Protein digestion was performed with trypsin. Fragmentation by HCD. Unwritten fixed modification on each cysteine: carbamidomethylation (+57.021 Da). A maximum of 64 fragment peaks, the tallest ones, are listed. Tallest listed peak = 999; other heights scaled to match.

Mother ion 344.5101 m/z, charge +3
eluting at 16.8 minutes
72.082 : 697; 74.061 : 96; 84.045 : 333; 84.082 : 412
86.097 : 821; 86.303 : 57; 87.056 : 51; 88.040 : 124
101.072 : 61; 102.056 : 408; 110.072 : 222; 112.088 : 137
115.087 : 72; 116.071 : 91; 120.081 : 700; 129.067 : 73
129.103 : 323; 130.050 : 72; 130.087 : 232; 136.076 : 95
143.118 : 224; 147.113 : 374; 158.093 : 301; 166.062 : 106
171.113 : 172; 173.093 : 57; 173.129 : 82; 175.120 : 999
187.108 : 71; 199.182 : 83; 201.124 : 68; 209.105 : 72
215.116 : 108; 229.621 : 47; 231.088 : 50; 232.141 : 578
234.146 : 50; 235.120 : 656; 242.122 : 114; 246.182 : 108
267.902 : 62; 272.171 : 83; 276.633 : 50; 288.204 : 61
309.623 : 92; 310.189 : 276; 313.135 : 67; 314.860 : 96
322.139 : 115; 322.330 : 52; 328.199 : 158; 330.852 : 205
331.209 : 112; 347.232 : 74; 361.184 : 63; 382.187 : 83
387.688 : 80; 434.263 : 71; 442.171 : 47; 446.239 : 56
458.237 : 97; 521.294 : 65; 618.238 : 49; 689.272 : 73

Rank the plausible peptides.
PHFESSTVK [near certain]

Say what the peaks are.
72.082 immonium V; 74.061 y1++; 84.045 immonium E-H2O; 84.082 immonium K-NH3; 102.056 immonium E; 110.072 immonium H; 120.081 immonium F; 129.103 y1-H2O; 130.087 y1-NH3; 147.113 y1; 235.120 b2; 246.182 y2; 347.232 y3; 382.187 b3; 434.263 y4; 521.294 y5

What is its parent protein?
Band 4.1-like protein 3 (EPB41L3, Q9Y2J2), residues 944 to 952.

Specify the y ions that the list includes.
y1, y2, y3, y4 and y5.

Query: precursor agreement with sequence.
Since the calculated m/z is 344.5101, the error works out to +0.1 ppm.